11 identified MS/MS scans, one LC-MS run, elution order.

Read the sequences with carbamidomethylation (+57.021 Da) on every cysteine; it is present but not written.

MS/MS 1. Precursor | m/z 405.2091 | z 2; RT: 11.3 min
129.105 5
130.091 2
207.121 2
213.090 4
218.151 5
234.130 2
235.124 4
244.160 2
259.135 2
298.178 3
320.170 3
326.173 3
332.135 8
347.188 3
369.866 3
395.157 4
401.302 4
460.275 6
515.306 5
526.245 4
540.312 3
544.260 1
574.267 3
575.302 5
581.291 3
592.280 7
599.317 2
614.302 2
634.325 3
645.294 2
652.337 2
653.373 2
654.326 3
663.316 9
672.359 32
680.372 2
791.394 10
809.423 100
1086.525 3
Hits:
1. HPDIEAK (0.99)
Chemical formula: C35H56N10O12
Theoretical neutral mass: 808.4079 Da
Mass error: -5.3 ppm
Intensity explained: 75%
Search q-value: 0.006
Stretches of unproven order: none
Peak annotations: y2 218.151; y3 347.188; y4 460.275; y5 575.302; y6 672.359; b2 235.124; b5 592.280; b6 663.316; y1-H2O 129.105; y1-NH3 130.091; y6-H2O 654.326; b3-H2O 332.135; b5-H2O 574.267; b6-H2O 645.294; a2 207.121; precursor 809.423; internal-PDI 326.173

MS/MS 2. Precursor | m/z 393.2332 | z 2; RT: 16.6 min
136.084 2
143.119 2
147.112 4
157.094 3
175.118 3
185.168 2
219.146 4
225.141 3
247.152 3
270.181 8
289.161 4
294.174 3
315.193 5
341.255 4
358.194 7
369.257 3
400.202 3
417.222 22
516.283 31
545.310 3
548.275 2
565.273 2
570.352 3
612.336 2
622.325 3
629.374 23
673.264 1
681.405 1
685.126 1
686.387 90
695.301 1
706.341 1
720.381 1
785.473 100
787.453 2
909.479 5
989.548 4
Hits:
1. VGLVQNR (0.99)
Chemical formula: C33H60N12O10
Theoretical neutral mass: 784.4555 Da
Mass error: -4.7 ppm
Intensity explained: 83%
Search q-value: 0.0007
Stretches of unproven order: none
Peak annotations: y1 175.118; y2 289.161; y3 417.222; y4 516.283; y5 629.374; y5++ 315.193; y6 686.387; b2 157.094; b3 270.181; b4 369.257; y3-NH3 400.202; y5-NH3 612.336; a4 341.255; precursor 785.473

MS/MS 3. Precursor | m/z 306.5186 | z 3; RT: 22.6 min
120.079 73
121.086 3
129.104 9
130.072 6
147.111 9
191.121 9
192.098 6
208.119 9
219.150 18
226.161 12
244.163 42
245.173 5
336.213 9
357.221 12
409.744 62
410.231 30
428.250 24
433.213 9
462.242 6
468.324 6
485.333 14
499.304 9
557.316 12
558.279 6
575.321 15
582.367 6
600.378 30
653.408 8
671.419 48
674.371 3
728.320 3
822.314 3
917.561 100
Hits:
1. VFADKLPK (0.99)
Chemical formula: C44H72N10O11
Theoretical neutral mass: 916.5382 Da
Mass error: -4.6 ppm
Intensity explained: 77%
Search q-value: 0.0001
Stretches of unproven order: K5-L6
Peak annotations: y1 147.111; y2 244.163; y4 485.333; y5 600.378; y6 671.419; y6++ 336.213; y7++ 409.744; b4 433.213; b6 674.371; y1-H2O 129.104; y4-NH3 468.324; y5-H2O 582.367; y6-H2O 653.408; a2 219.150; precursor 917.561; internal-ADKL 428.250; internal-FADK 462.242; immonium F 120.079

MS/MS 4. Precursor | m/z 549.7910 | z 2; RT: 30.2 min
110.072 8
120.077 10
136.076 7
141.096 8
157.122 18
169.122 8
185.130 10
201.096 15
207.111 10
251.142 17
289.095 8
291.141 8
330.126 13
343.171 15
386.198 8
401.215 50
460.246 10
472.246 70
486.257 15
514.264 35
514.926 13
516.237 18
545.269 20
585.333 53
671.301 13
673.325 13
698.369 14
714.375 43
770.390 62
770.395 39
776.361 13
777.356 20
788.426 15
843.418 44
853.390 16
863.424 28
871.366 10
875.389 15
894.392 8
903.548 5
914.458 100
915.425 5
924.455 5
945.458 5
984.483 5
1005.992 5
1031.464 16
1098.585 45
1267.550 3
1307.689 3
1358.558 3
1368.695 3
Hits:
1. AIAEELAPER (0.99)
Chemical formula: C47H79N13O17
Theoretical neutral mass: 1097.5717 Da
Mass error: -3.9 ppm
Intensity explained: 45%
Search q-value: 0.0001
Stretches of unproven order: A1-I2, P8-E9
Peak annotations: y3 401.215; y4 472.246; y5 585.333; y6 714.375; y7 843.418; y8 914.458; b2 185.130; b7 698.369; b9 924.455; precursor 1098.585; internal-AEE 330.126

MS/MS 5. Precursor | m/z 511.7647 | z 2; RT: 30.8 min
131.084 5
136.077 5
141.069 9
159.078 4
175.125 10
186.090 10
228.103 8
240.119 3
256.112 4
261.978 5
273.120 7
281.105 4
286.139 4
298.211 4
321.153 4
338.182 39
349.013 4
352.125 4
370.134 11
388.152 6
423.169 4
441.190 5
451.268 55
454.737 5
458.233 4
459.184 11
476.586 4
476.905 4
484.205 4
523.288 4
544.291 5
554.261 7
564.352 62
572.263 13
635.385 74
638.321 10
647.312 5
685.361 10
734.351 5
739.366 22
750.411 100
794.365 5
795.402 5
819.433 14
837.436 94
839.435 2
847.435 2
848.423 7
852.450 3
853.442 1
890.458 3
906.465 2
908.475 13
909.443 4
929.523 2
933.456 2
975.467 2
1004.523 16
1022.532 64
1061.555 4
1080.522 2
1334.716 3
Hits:
1. GGASDALLYR (0.99)
Chemical formula: C44H71N13O15
Theoretical neutral mass: 1021.5193 Da
Mass error: -4.3 ppm
Intensity explained: 80%
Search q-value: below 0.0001
Stretches of unproven order: none
Peak annotations: y1 175.125; y2 338.182; y3 451.268; y4 564.352; y5 635.385; y6 750.411; y7 837.436; y8 908.475; y8++ 454.737; b3 186.090; b4 273.120; b5 388.152; b6 459.184; b7 572.263; b8 685.361; b9 848.423; y2-NH3 321.153; y7-H2O 819.433; y8-H2O 890.458; b5-H2O 370.134; b6-H2O 441.190; b7-H2O 554.261; precursor 1022.532; internal-AS-CO 131.084; internal-AS-H2O 141.069; internal-AS 159.078; internal-ALL 298.211; immonium Y 136.077

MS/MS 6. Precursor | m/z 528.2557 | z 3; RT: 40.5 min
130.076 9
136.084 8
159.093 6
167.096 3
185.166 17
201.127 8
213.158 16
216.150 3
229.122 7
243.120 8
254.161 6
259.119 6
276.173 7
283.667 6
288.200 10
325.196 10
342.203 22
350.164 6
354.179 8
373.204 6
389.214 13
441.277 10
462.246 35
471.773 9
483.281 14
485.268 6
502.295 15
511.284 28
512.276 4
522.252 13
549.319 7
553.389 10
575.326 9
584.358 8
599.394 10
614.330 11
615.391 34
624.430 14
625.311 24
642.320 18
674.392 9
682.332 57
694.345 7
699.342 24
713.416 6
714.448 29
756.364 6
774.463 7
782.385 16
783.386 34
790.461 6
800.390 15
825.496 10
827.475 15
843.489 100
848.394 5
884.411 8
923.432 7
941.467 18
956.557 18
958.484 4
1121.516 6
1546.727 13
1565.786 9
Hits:
1. RPAWMGTTGYWTR (0.99)
Chemical formula: C72H103N21O18S
Theoretical neutral mass: 1581.7511 Da
Mass error: -3.7 ppm
Intensity explained: 42%
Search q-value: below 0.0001
Stretches of unproven order: R1-P2, T12-R13
Peak annotations: y2 276.173; y3 462.246; y4 625.311; y5 682.332; y6 783.386; y7 884.411; y8 941.467; b2 254.161; b3 325.196; b4 511.284; b5 642.320; b6 699.342; b6++ 350.164; b7 800.390; b9 958.484; b10 1121.516; y2-NH3++ 130.076; y8-H2O 923.432; b7-H2O 782.385; a4 483.281; a5 614.330; precursor-H2O+++ 522.252; immonium W 159.093

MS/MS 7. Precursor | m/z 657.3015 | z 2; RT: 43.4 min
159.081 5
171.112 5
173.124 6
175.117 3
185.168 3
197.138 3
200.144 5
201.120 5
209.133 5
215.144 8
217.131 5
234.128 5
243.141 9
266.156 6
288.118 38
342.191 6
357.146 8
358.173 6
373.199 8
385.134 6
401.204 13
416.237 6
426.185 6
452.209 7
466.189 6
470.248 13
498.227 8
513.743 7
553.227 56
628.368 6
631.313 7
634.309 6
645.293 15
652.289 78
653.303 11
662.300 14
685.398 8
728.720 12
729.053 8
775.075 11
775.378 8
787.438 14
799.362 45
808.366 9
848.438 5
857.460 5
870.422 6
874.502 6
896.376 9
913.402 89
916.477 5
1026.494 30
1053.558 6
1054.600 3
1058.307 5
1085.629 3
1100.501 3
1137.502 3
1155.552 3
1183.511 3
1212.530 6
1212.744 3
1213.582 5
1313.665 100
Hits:
1. TGELNFVSCMR (0.99)
Chemical formula: C54H88N16O18S2
Theoretical neutral mass: 1312.5904 Da
Mass error: -1.5 ppm
Intensity explained: 55%
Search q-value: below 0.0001
Stretches of unproven order: C9-M10
Peak annotations: y1 175.117; y3 466.189; y4 553.227; y5 652.289; y6 799.362; y7 913.402; y8 1026.494; y8++ 513.743; y9 1155.552; y10 1212.530; b2 159.081; b3 288.118; b4 401.204; b6 662.300; b8 848.438; y7-NH3 896.376; y9-H2O 1137.502; b5-NH3 498.227; b6-NH3 645.293; y5 13C 653.303

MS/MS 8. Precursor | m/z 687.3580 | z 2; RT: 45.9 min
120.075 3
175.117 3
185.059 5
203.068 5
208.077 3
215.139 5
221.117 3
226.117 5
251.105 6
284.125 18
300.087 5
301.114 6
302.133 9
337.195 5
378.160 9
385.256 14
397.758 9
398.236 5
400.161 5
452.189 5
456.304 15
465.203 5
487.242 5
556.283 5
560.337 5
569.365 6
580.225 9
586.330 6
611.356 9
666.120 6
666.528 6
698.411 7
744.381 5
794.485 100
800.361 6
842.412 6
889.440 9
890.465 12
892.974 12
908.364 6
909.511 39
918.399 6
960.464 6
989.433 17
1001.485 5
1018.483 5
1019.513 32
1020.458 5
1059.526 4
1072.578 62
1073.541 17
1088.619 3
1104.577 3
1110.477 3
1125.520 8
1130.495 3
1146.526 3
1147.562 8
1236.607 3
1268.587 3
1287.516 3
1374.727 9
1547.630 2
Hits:
1. DSVYDPQLAPLR (0.90)
Chemical formula: C61H96N16O20
Theoretical neutral mass: 1372.6987 Da
Mass error: +2.0 ppm
Intensity explained: 55%
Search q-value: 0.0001
Stretches of unproven order: D1-S2, P6-Q7, P10-L11
Peak annotations: y1 175.117; y3 385.256; y4 456.304; y5 569.365; y7 794.485; y7++ 397.758; y8 909.511; y9 1072.578; y10++ 586.330; b2 203.068; b3 302.133; b4 465.203; b5 580.225; b8 918.399; b9 989.433; b2-H2O 185.059; b3-H2O 284.125; internal-PQ 226.117; internal-VYD 378.160

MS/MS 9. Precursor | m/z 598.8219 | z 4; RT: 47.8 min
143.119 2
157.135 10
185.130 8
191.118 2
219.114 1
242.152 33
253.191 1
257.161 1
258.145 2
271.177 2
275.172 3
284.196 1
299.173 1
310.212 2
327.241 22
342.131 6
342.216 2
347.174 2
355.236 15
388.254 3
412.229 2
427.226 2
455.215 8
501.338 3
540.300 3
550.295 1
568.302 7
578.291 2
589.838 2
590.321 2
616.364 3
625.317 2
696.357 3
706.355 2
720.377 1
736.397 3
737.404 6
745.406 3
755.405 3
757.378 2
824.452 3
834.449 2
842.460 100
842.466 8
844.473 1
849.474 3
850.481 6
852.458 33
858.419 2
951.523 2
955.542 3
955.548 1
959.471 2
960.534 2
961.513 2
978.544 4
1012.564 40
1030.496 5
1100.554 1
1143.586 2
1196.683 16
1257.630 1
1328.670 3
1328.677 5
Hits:
1. AGGLATTGDKDILDIVPTEIHQK (0.99)
Chemical formula: C104H174N28O36
Theoretical neutral mass: 2391.2646 Da
Mass error: -2.5 ppm
Intensity explained: 16%
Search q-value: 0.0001
Stretches of unproven order: A1-G3, A5-T6, T7-I12, T18-I20, Q22-K23
Peak annotations: y2 275.172; y3 412.229; y6 755.405; y7 852.458; y8 951.523; y10++ 590.321; y17++ 961.513; y20+++ 736.397; b4 299.173; b12 1100.554; b14 1328.670; y2-H2O 257.161; y2-NH3 258.145; y6-H2O 737.404; y7-H2O 834.449; a4 271.177

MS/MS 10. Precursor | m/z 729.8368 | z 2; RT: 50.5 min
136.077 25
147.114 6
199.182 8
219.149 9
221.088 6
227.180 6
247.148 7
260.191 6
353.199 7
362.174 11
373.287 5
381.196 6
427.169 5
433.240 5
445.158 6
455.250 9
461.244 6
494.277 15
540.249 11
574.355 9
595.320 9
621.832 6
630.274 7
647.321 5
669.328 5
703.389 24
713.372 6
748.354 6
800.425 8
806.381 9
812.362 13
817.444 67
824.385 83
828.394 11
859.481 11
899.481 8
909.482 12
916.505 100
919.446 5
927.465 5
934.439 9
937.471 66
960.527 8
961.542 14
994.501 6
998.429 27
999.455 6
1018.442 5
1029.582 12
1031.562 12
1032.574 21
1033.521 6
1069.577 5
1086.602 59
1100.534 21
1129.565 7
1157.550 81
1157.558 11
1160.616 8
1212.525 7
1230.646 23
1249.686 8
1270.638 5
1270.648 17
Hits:
1. FVDVWTYEM(ox)PR (0.90)
Chemical formula: C68H95N15O19S
Theoretical neutral mass: 1457.6649 Da
Mass error: -4.0 ppm
Intensity explained: 15%
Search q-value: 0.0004
Stretches of unproven order: F1-V2, Y7-R11
Peak annotations: y6 812.362; y7 998.429; y9 1212.525; b2 247.148; b3 362.174; b4 461.244; b5 647.321; b6 748.354; y7-CH4SO 934.439; y8-CH4SO 1033.521; y8-H2O++ 540.249; a2 219.149; a4 433.240; immonium Y 136.077

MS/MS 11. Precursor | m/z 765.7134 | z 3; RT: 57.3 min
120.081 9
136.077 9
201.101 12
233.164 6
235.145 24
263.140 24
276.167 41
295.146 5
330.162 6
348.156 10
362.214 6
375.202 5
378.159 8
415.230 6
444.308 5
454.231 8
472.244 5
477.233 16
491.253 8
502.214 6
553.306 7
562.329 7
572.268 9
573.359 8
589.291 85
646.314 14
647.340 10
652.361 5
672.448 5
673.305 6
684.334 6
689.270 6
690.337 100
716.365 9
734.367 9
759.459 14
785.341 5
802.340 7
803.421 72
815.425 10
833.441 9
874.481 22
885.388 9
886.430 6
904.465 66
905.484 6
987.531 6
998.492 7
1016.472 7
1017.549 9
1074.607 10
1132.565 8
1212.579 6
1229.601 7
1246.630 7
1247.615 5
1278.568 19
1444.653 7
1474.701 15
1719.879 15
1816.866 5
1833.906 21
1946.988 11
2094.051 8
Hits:
1. VYVDIGSVNTDDLTITPTDTR (0.99)
Chemical formula: C98H159N25O38
Theoretical neutral mass: 2294.1278 Da
Mass error: -4.1 ppm
Intensity explained: 67%
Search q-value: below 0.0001
Stretches of unproven order: V1-Y2, I5-G6, N9-T10, P17-D19, T20-R21
Peak annotations: y2 276.167; y5 589.291; y5++ 295.146; y6 690.337; y7 803.421; y8 904.465; y9 1017.549; y10 1132.565; y11 1247.615; b2 263.140; b3 362.214; b4 477.233; b6 647.340; b7 734.367; b8 833.441; b12 1278.568; y5-NH3 572.268; y6-NH3 673.305; y8-H2O 886.430; y11-H2O 1229.601; y13-H2O 1444.653; b7-H2O 716.365; b8-H2O 815.425; b14-H2O 1474.701; a2 235.145; internal-DLT 330.162; internal-YVD 378.159; internal-YVDI 491.253; immonium Y 136.077

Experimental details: Digestion enzyme: trypsin.